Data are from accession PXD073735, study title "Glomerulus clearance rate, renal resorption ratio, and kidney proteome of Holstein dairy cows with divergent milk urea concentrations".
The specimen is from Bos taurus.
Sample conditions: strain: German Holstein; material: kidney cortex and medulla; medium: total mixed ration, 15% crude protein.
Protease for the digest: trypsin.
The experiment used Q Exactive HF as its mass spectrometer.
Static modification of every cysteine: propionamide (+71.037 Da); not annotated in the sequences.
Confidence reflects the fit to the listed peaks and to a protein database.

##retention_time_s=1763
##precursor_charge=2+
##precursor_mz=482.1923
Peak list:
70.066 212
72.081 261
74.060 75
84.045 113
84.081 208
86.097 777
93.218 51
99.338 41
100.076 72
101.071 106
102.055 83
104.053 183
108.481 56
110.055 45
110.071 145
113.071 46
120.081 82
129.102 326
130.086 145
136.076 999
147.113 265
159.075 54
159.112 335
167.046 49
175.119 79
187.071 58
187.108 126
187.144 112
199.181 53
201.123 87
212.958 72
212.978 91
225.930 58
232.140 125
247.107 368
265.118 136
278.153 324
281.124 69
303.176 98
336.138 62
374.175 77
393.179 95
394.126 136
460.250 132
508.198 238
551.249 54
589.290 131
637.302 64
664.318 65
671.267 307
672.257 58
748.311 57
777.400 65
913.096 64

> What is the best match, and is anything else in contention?
EYYDDMK
Chance of being right: 0.98
Could also be: -

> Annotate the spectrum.
imm E-18 = 84.045, imm K-17 = 84.081, a1 = 102.055, imm M = 104.053, y1-18 = 129.102, y1-17 = 130.086, imm Y = 136.076, y1 = 147.113, a2 = 265.118, y2 = 278.153, y5^2+ = 336.138, y3 = 393.179, internal YDD = 394.126, y5 = 671.267

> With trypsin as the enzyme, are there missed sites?
The peptide contains none.

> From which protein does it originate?
Lipid droplet-associated hydrolase (LDAH, A0AAA9SI10), residues 316 to 322.

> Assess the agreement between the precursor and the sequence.
The calculated value is m/z 482.1919, and the resulting error is +0.9 ppm.

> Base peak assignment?
The peak at m/z 136.076 is the ion imm Y, which here means the immonium ion of tyrosine.